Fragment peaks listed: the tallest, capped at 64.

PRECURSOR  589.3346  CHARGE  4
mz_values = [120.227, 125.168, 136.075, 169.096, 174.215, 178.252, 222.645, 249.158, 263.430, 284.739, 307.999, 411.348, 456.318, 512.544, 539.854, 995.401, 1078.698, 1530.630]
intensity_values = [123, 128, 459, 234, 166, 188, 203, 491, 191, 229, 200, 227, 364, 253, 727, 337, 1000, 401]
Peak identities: {"456.318": "y4", "1078.698": "y10", "539.854": "y10(2+)", "249.158": "a2", "169.096": "int. PA", "136.075": "imm. Y"}
Proposed peptide: LYLTSHM[+15.9949]DTVVPAINVKPIVK
Est. probability: 60%
Could also be: another sequence or form [40%]

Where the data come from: Sample from Staphylococcus aureus. The study asks how Staphylococcus aureus maintains population fitness in stationary phase after growth with excess glucose, proposing that acetate-induced protein damage triggers ClpXP-dependent cell death by degrading antioxidant capacity. Proteomes of a clpP mutant and wild type were compared in stationary phase, with three biological replicates per group. The protease used was trypsin. Run on Orbitrap Fusion Lumos.